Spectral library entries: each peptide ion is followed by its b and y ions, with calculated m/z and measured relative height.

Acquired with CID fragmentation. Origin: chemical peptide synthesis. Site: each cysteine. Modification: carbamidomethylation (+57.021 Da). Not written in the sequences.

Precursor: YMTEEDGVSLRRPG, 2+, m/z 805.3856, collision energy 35
295.111 / 2 [b2]
329.193 / 5 [y3]
396.159 / 2 [b3]
421.254 / 100 [y8++]
478.767 / 14 [y9++]
485.294 / 2 [y4]
525.201 / 2 [b4]
543.289 / 10 [y10++]
598.378 / 4 [y5]
607.810 / 2 [y11++]
641.293 / 4 [b11++]
654.244 / 3 [b5]
658.334 / 10 [y12++]
685.410 / 4 [y6]
719.343 / 29 [b12++]
723.854 / 3 [y13++]
767.870 / 9 [b13++]
769.271 / 19 [b6]
784.479 / 3 [y7]
826.292 / 1 [b7]
841.500 / 40 [y8]
925.361 / 1 [b8]
956.527 / 2 [y9]
1012.393 / 1 [b9]
1085.570 / 2 [y10]
1125.477 / 1 [b10]
1214.612 / 1 [y11]
1281.578 / 4 [b11]
1315.660 / 1 [y12]
1437.679 / 1 [b12]

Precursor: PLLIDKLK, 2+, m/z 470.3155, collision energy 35
147.113 / 1 [y1]
211.144 / 36 [b2]
252.163 / 1 [y4++]
260.197 / 3 [y2]
324.228 / 17 [b3]
365.247 / 2 [y6++]
388.292 / 18 [y3]
397.263 / 1 [b7++]
421.789 / 6 [y7++]
437.312 / 5 [b4]
503.319 / 14 [y4]
552.339 / 16 [b5]
616.403 / 38 [y5]
680.434 / 4 [b6]
729.487 / 100 [y6]
793.518 / 11 [b7]
842.571 / 13 [y7]

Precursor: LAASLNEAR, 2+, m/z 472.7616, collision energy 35
175.119 / 2 [y1]
185.128 / 31 [b2]
245.124 / 1 [y4++]
246.156 / 10 [y2]
256.166 / 11 [b3]
301.666 / 1 [y5++]
343.198 / 8 [b4]
345.182 / 1 [y6++]
375.199 / 6 [y3]
380.701 / 26 [y7++]
416.220 / 5 [y8++]
456.282 / 13 [b5]
489.242 / 38 [y4]
570.325 / 2 [b6]
602.326 / 23 [y5]
689.358 / 40 [y6]
699.367 / 3 [b7]
760.395 / 100 [y7]
770.404 / 2 [b8]
831.432 / 10 [y8]

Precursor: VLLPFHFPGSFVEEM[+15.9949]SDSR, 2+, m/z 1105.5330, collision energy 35
326.244 / 1 [b3]
377.178 / 1 [y3]
423.297 / 1 [b4]
464.210 / 1 [y4]
504.787 / 1 [b9++]
548.303 / 1 [b10++]
558.237 / 1 [y9++]
570.365 / 1 [b5]
601.753 / 1 [y10++]
611.245 / 3 [y5]
678.790 / 1 [y12++]
707.424 / 12 [b6]
740.288 / 5 [y6]
752.325 / 2 [y13++]
800.414 / 1 [b14++]
820.854 / 10 [y14++]
854.492 / 44 [b7]
869.331 / 4 [y7]
894.388 / 1 [y15++]
917.448 / 1 [b16++]
942.915 / 75 [y16++]
951.545 / 2 [b8]
968.399 / 3 [y8]
999.457 / 18 [y17++]
1008.567 / 3 [b9]
1018.477 / 2 [b18++]
1055.999 / 2 [y18++]
1095.599 / 4 [b10]
1115.467 / 2 [y9]
1202.499 / 3 [y10]
1242.667 / 2 [b11]
1259.521 / 5 [y11]
1341.735 / 3 [b12]
1356.574 / 100 [y12]
1470.778 / 5 [b13]
1503.642 / 29 [y13]
1599.821 / 3 [b14]
1640.701 / 6 [y14]
1746.856 / 1 [b15]
1787.769 / 2 [y15]
1833.888 / 1 [b16]
1884.822 / 7 [y16]
1948.915 / 9 [b17]
1997.906 / 1 [y17]

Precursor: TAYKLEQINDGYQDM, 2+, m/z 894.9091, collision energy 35
265.085 / 1 [y2]
336.155 / 4 [b3]
393.144 / 11 [y3]
417.721 / 1 [b7++]
464.250 / 9 [b4]
474.263 / 1 [b8++]
531.285 / 1 [b9++]
556.207 / 4 [y4]
577.334 / 12 [b5]
613.229 / 8 [y5]
617.309 / 3 [b11++]
698.841 / 4 [b12++]
706.377 / 41 [b6]
727.335 / 4 [y12++]
728.256 / 18 [y6]
762.870 / 13 [b13++]
808.867 / 33 [y13++]
820.384 / 46 [b14++]
834.436 / 48 [b7]
842.299 / 76 [y7]
947.520 / 100 [b8]
955.383 / 32 [y8]
1061.563 / 27 [b9]
1083.441 / 28 [y9]
1176.589 / 26 [b10]
1212.484 / 11 [y10]
1233.611 / 7 [b11]
1325.568 / 11 [y11]
1396.674 / 30 [b12]
1453.663 / 4 [y12]
1524.733 / 4 [b13]
1616.726 / 1 [y13]
1639.760 / 1 [b14]

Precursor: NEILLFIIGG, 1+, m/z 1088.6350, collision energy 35
357.177 / 1 [b3]
359.229 / 1 [y4]
470.261 / 2 [b4]
506.297 / 1 [y5]
583.345 / 5 [b5]
619.381 / 1 [y6]
730.413 / 20 [b6]
732.465 / 3 [y7]
843.497 / 50 [b7]
845.549 / 1 [y8]
956.582 / 69 [b8]
974.592 / 1 [y9]
1013.603 / 100 [b9]

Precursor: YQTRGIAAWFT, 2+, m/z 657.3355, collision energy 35
267.134 / 27 [y2]
292.129 / 4 [b2]
360.195 / 1 [b6++]
393.177 / 1 [b3]
395.714 / 1 [b7++]
431.233 / 1 [b8++]
453.213 / 16 [y3]
461.251 / 1 [y8++]
511.775 / 1 [y9++]
524.250 / 32 [y4]
524.272 / 32 [b9++]
549.278 / 3 [b4]
575.804 / 9 [y10++]
595.287 / 9 [y5]
597.806 / 100 [b10++]
606.299 / 1 [b5]
708.372 / 1 [y6]
719.383 / 19 [b6]
765.393 / 2 [y7]
790.421 / 20 [b7]
861.458 / 54 [b8]
921.494 / 2 [y8]
1022.542 / 10 [y9]
1047.537 / 75 [b9]
1150.600 / 1 [y10]
1194.605 / 2 [b10]

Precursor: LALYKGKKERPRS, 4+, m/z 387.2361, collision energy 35
185.128 / 4 [b2]
258.152 / 1 [y6+++]
258.156 / 1 [y4++]
295.189 / 1 [b5++]
298.213 / 1 [b3]
300.851 / 1 [y7+++]
319.858 / 1 [y8+++]
322.677 / 1 [y5++]
323.700 / 1 [b6++]
344.546 / 1 [b9+++]
359.204 / 1 [y3]
362.556 / 1 [y9+++]
396.580 / 1 [b10+++]
416.911 / 8 [y10+++]
428.931 / 1 [b11+++]
450.772 / 1 [y7++]
451.795 / 1 [b8++]
454.605 / 100 [y11+++]
461.276 / 1 [b4]
478.284 / 65 [y12+++]
480.965 / 1 [b12+++]
515.305 / 1 [y4]
516.316 / 1 [b9++]
543.331 / 3 [y9++]
589.371 / 1 [b5]
594.367 / 1 [b10++]
624.862 / 1 [y10++]
646.392 / 1 [b6]
681.404 / 1 [y11++]
774.487 / 1 [b7]
900.537 / 1 [y7]

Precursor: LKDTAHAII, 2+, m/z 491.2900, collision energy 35
227.145 / 1 [y4++]
242.186 / 4 [b2]
245.186 / 5 [y2]
265.153 / 1 [b5++]
313.187 / 1 [y6++]
316.223 / 2 [y3]
333.682 / 1 [b6++]
357.213 / 3 [b3]
369.201 / 13 [b7++]
370.701 / 1 [y7++]
425.743 / 100 [b8++]
434.748 / 15 [y8++]
453.282 / 5 [y4]
458.261 / 3 [b4]
524.319 / 1 [y5]
529.298 / 3 [b5]
625.367 / 4 [y6]
666.357 / 6 [b6]
737.394 / 13 [b7]
740.394 / 19 [y7]
850.478 / 9 [b8]
868.489 / 2 [y8]